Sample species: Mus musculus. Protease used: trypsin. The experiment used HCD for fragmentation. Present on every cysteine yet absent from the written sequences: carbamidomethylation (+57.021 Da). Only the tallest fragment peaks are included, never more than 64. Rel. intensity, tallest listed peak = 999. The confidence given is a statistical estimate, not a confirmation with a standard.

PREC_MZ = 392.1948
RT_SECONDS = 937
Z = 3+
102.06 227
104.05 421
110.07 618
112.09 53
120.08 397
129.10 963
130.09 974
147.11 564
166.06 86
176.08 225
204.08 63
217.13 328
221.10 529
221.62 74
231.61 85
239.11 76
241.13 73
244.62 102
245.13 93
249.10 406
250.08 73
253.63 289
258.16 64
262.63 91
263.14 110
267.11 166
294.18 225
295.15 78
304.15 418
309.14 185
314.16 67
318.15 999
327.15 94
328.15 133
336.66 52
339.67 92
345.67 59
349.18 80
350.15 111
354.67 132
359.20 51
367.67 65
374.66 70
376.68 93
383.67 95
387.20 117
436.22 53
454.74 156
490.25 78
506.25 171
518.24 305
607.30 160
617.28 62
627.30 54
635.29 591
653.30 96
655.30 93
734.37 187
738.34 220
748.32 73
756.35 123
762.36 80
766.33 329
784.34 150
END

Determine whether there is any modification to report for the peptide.
No reportable modification.

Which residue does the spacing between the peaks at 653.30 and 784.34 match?
Gap: 131.04 | Match: methionine (M) | Residue mass: 131.04

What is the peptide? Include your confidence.
EHTREMPFK
ID confidence: 0.99

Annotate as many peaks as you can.
102.06 [a1+] | 104.05 [Imm-M] | 110.07 [Imm-H] | 112.09 [Imm-R-NH3] | 120.08 [Imm-F] | 129.10 [y1-H2O+] | 130.09 [y1-NH3+] | 147.11 [y1+] | 217.13 [PF-CO internal] | 239.11 [a2+] | 245.13 [PF internal] | 249.10 [b2-H2O+] | 253.63 [b4-H2O++] | 258.16 [TR internal] | 262.63 [b4++] | 267.11 [b2+] | 294.18 [y2+] | 318.15 [b5-H2O++] | 327.15 [b5++] | 349.18 [y8+++] | 350.15 [b3-H2O+] | 383.67 [b6-H2O++] | 387.20 [TRE internal] | 454.74 [y7++] | 506.25 [b4-H2O+] | 518.24 [TREM internal] | 635.29 [b5-H2O+] | 653.30 [b5+] | 756.35 [a6+] | 766.33 [b6-H2O+] | 784.34 [b6+]